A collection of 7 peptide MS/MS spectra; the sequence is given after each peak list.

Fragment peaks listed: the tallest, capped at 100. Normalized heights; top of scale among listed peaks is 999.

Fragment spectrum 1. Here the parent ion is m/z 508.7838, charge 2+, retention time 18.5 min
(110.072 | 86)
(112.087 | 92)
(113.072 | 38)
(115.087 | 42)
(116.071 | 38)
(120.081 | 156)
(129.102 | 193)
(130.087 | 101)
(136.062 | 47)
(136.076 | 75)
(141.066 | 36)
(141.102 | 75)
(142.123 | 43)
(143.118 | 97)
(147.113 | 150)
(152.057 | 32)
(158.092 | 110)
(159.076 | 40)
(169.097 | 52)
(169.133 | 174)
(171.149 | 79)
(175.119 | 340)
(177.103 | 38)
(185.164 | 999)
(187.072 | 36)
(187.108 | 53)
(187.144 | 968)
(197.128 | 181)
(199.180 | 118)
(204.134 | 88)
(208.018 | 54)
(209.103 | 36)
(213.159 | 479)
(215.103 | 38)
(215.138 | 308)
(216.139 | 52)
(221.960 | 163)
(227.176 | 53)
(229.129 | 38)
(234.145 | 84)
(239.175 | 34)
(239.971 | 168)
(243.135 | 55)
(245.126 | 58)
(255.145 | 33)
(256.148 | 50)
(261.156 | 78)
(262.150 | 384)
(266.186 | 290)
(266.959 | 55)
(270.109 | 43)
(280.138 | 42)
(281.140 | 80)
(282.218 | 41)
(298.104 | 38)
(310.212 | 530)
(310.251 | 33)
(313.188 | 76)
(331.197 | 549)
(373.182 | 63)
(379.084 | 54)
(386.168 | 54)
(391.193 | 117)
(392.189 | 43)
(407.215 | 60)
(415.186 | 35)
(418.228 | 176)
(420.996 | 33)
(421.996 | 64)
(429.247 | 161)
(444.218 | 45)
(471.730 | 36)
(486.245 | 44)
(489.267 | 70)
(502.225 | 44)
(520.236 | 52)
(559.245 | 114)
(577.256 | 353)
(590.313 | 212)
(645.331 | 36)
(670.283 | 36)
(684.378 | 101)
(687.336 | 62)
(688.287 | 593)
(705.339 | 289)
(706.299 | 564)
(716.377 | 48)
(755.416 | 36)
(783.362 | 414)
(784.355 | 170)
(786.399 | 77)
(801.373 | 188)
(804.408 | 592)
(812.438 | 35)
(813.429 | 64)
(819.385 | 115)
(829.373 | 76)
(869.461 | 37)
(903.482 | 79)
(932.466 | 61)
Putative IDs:
1. LVVDTASPSK [99%]
Ion assignments:
129.102,y1-H2O+
130.087,y1-NH3+
147.113,y1+
185.164,a2+
213.159,b2+
234.145,y2+
313.188,y3-H2O+
331.197,y3+
418.228,y4+
489.267,y5+
590.313,y6+
687.336,y7-H2O+
705.339,y7+
786.399,y8-H2O+
804.408,y8+
903.482,y9+

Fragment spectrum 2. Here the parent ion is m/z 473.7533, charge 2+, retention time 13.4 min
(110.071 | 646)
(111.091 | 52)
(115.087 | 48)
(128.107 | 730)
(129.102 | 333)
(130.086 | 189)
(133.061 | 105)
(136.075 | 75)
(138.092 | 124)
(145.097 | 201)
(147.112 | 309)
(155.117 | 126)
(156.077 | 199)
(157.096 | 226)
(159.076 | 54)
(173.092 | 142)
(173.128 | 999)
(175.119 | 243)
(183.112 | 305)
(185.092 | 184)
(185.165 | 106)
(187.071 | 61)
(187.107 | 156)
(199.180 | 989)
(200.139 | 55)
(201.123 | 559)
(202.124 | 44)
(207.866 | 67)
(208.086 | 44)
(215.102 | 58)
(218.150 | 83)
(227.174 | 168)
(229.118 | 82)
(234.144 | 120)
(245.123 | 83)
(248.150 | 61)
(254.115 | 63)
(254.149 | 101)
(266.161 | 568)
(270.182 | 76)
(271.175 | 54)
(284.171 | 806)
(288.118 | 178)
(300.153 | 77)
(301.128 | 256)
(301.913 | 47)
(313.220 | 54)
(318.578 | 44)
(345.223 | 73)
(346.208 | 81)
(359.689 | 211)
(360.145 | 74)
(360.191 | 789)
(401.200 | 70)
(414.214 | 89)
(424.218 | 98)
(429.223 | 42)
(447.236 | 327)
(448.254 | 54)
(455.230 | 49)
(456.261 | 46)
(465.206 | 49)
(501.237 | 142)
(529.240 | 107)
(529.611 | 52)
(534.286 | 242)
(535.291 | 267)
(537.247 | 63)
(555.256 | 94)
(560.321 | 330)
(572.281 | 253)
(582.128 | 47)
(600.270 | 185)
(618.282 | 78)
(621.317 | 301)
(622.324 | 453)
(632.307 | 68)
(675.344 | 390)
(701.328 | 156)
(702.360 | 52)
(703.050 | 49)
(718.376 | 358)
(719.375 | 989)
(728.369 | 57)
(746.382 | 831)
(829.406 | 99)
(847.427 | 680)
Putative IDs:
1. VTADLYHK [99%]
Ion assignments:
110.071,imm. H
129.102,y1-H2O+
130.086,y1-NH3+
136.075,imm. Y
147.112,y1+
173.128,a2+
183.112,b2-H2O+
201.123,b2+
202.124,b2+ M+1
254.149,b3-H2O+
266.161,y2-H2O+
284.171,y2+
288.118,int(TAD)
300.153,int(ADL)
401.200,int(TADL)
414.214,int(LYH)
424.218,y7++
429.223,y3-H2O+
447.236,y3+
529.240,int(DLYH)
560.321,y4+
675.344,y5+
728.369,y6-H2O+
746.382,y6+
847.427,y7+

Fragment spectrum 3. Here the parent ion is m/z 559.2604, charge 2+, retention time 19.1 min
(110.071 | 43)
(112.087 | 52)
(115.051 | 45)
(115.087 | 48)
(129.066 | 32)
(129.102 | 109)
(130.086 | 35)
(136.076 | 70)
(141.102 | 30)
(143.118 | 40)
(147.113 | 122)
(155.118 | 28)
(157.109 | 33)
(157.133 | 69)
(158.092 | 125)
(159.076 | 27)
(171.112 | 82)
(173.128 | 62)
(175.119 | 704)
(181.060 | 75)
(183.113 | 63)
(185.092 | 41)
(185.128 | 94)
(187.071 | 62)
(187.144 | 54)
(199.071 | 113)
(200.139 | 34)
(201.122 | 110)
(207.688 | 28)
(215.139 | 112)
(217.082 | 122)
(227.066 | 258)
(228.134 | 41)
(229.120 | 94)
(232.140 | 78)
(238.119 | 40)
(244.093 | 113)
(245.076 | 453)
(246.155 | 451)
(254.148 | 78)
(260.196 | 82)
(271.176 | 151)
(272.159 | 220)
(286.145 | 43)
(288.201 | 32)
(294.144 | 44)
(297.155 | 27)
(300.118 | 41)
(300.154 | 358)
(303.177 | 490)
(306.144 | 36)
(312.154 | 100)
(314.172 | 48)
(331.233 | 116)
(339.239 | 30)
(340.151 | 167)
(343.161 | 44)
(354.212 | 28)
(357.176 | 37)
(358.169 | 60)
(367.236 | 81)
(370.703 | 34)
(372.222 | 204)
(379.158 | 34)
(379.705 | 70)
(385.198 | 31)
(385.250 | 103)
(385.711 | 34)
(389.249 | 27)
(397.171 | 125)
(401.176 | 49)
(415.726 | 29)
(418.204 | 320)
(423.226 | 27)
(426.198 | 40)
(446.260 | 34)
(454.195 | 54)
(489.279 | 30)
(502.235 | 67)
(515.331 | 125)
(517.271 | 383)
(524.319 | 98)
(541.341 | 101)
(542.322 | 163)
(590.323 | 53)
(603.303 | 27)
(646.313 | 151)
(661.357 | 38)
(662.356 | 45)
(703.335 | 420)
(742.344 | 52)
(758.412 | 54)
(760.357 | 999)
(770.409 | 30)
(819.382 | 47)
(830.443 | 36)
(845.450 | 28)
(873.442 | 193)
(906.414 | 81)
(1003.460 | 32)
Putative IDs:
1. EDLGGEVDAGR [99%]
Ion assignments:
112.087,imm. R-NH3
115.051,int(GG)
129.066,int(AG)
143.118,int(LG-CO)
157.109,y1-H2O+
158.092,y1-NH3+
159.076,int(GE-CO)
171.112,int(LG)
175.119,y1+
187.071,int(GE)
201.122,int(DL-CO)
217.082,a2+
227.066,b2-H2O+
228.134,int(LGG)
229.120,int(DL)
232.140,y2+
244.093,int(GGE)
245.076,b2+
303.177,y3+
340.151,b3-H2O+
343.161,int(DLGG)
357.176,int(LGGE)
397.171,b4-H2O+
401.176,y4-NH3+
418.204,y4+
454.195,b5-H2O+
517.271,y5+
646.313,y6+
703.335,y7+
742.344,y8-H2O+
760.357,y8+
873.442,y9+

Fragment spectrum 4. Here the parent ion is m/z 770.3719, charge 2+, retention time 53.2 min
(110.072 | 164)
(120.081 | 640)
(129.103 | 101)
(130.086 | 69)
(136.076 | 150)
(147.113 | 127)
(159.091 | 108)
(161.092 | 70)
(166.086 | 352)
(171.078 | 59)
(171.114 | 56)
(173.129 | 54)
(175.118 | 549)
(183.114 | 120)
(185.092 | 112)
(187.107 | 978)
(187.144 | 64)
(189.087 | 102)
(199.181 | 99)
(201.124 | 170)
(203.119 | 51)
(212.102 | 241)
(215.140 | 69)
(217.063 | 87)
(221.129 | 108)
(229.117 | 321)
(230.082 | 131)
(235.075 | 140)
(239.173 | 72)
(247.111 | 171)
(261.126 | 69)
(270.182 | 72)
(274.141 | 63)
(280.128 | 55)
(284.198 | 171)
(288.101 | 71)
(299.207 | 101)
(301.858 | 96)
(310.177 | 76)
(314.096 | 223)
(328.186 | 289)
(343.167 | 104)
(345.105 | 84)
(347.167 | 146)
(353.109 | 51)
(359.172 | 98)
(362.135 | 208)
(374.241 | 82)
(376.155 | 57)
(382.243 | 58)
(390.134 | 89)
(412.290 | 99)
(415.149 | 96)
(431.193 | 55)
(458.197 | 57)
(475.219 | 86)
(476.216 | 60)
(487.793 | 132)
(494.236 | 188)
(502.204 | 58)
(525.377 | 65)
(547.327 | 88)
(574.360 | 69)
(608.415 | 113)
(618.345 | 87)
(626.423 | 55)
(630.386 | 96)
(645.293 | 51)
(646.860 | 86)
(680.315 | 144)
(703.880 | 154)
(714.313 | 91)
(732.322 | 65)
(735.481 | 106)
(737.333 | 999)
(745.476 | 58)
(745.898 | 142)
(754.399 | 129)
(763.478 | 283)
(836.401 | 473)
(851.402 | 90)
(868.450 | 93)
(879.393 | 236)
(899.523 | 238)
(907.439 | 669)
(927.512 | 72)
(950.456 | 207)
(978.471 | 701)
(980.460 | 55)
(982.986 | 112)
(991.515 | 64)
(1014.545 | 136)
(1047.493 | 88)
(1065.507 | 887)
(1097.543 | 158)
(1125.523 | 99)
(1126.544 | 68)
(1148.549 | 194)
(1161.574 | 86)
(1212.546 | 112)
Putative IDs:
1. LDVM[+15.9949]SAAVGWFGDR [99%]
Ion assignments:
120.081,imm. F
159.091,imm. W
171.114,int(AV)
175.118,y1+
201.124,a2+
217.063,int(M[+15.9949]S-H2O)
229.117,b2+
235.075,int(M[+15.9949]S)
247.111,int(VM[+15.9949])
310.177,b3-H2O+
328.186,b3+
347.167,y3+
362.135,int(DVM[+15.9949])
475.219,b4+
494.236,y4+
680.315,y5+
737.333,y6+
836.401,y7+
907.439,y8+
978.471,y9+
1047.493,y10-H2O+
1065.507,y10+
1148.549,y11-CH4SO+
1212.546,y11+

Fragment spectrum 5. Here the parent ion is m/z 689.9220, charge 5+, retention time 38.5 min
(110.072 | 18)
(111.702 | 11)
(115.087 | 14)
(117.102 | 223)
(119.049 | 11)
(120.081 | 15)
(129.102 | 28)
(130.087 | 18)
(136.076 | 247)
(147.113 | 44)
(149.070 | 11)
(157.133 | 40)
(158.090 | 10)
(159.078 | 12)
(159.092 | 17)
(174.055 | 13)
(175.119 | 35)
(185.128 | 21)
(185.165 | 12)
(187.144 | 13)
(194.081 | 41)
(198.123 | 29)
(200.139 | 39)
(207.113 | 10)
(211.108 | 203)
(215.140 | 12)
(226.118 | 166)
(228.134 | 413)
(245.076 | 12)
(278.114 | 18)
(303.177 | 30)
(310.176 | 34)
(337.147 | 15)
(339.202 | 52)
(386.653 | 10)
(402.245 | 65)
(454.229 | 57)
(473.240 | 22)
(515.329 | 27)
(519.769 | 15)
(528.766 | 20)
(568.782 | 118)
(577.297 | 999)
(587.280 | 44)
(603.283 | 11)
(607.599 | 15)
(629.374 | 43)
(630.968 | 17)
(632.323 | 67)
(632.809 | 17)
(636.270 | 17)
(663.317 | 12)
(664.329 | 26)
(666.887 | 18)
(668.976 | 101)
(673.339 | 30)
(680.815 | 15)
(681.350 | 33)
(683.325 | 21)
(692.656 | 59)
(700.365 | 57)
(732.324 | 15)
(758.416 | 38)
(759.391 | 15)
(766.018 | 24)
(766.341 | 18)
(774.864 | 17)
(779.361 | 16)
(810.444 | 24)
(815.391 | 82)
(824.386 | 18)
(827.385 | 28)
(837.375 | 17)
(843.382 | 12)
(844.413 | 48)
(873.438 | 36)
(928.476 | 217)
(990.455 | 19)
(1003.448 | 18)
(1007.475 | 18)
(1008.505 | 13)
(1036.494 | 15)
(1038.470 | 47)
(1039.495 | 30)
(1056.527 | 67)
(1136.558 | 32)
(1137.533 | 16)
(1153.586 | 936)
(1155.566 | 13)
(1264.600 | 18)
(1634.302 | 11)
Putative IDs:
1. ALEGHDVGDRFDVHVGANDAYGNYDENLVQR [99%]
Ion assignments:
110.072,imm. H
120.081,imm. F
136.076,imm. Y
157.133,a2+
158.090,y1-NH3+
175.119,y1+
185.128,b2+
303.177,y2+
402.245,y3+
515.329,y4+
629.374,y5+
668.976,b19+++
692.656,b20+++
758.416,y6+
766.018,b22+++
766.341,b14-NH3++
774.864,b14++
779.361,b8+
815.391,b15-H2O++
824.386,b15++
873.438,y7+
1036.494,y8+
1038.470,b20++

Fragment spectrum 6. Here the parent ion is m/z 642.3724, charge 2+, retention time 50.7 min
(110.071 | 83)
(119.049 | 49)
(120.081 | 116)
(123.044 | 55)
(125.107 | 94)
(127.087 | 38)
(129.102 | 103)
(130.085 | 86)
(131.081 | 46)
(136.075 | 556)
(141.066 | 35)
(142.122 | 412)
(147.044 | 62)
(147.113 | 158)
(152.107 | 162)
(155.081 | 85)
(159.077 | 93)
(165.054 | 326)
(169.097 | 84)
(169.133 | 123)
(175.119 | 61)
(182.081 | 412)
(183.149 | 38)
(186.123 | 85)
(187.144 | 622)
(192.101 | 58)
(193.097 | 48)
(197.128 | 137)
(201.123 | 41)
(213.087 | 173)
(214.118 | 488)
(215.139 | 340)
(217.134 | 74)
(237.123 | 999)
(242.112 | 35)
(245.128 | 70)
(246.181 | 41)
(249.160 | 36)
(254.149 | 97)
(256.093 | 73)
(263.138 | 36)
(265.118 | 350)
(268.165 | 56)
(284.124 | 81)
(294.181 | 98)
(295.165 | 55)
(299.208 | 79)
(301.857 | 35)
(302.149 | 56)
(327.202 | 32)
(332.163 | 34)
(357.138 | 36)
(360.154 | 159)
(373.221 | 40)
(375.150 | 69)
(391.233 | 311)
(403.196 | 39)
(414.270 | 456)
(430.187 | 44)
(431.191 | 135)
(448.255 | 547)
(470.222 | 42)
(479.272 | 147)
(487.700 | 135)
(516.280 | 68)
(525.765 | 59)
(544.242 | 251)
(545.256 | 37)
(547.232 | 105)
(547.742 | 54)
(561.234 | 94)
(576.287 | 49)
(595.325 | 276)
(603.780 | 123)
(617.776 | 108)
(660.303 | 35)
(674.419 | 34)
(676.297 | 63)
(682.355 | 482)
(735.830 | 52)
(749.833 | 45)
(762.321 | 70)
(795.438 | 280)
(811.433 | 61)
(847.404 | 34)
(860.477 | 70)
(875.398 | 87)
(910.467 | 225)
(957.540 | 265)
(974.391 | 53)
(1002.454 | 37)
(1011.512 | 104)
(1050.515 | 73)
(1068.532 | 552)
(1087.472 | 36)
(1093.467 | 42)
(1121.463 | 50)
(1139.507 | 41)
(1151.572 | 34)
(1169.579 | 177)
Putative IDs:
1. GGVIPGEFIPAVK [90%]
Ion assignments:
120.081,imm. F
129.102,y1-H2O+
130.085,y1-NH3+
147.113,y1+
186.123,a3+
214.118,b3+
246.181,y2+
299.208,y3-H2O+
327.202,b4+
414.270,y4+
479.272,y9++
674.419,y6+
957.540,y9+

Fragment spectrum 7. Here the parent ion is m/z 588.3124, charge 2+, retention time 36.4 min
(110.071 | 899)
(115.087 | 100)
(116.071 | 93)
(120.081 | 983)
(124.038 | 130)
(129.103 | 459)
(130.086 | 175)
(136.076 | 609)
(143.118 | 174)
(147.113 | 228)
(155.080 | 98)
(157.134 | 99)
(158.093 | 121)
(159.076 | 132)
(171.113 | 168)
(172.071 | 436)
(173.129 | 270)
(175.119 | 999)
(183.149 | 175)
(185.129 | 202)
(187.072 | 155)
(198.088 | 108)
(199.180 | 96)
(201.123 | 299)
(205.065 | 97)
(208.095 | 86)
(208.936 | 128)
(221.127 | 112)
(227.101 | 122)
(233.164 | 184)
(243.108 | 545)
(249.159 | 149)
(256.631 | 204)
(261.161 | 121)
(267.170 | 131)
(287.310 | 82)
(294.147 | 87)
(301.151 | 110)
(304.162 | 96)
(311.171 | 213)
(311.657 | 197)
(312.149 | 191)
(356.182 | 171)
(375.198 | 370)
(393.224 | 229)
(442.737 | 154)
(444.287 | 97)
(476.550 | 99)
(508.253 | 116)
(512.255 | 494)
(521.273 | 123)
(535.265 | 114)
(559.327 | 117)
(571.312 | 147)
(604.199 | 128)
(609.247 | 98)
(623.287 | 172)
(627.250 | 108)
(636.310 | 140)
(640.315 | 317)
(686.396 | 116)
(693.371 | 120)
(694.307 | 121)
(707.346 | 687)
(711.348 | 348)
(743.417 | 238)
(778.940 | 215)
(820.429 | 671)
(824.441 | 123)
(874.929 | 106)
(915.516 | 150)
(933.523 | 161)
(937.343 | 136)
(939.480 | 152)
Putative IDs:
1. GNALLAQDAFR [99%]
Ion assignments:
120.081,imm. F
158.093,y1-NH3+
172.071,b2+
175.119,y1+
243.108,b3+
393.224,y3+
508.253,y4+
636.310,y5+
707.346,y6+
820.429,y7+
933.523,y8+

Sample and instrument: The protease here was trypsin. Instrument: Q Exactive, HCD.